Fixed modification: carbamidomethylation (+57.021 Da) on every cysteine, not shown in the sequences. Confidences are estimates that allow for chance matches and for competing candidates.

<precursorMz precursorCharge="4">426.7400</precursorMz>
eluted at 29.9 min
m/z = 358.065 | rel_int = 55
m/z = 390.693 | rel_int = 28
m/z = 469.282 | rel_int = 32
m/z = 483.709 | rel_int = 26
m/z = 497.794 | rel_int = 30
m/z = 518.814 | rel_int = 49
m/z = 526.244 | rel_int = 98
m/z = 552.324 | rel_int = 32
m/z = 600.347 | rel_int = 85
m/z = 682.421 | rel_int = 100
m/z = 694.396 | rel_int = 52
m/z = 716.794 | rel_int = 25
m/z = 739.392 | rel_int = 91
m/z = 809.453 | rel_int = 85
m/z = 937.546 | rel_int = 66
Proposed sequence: LIDYYVKEKYTLR
Match confidence: confident
Also possible: none found
PTMs: none | Precursor mass error: +0.9 ppm | Backbone bonds with an ion: 6 of 12 | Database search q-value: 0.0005 | Precursor neutral mass: 1702.931 Da | Residues the ladder does not order: D3-Y4, E8-K9, Y10-R13
What each peak is: 469.282 = y7 2+ | 518.814 = y8 2+ | 552.324 = y4 | 600.347 = y9 2+ | 739.392 = y11 2+ | 809.453 = y6 | 937.546 = y7

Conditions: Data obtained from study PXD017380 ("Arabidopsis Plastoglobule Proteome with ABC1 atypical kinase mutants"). Sample from Arabidopsis thaliana. Sample conditions: strain: Col-0; time: 2.5 weeks growth; medium: soil, 16 hour photoperiod. The peptides result from digestion with trypsin. MS/MS acquired on Q Exactive.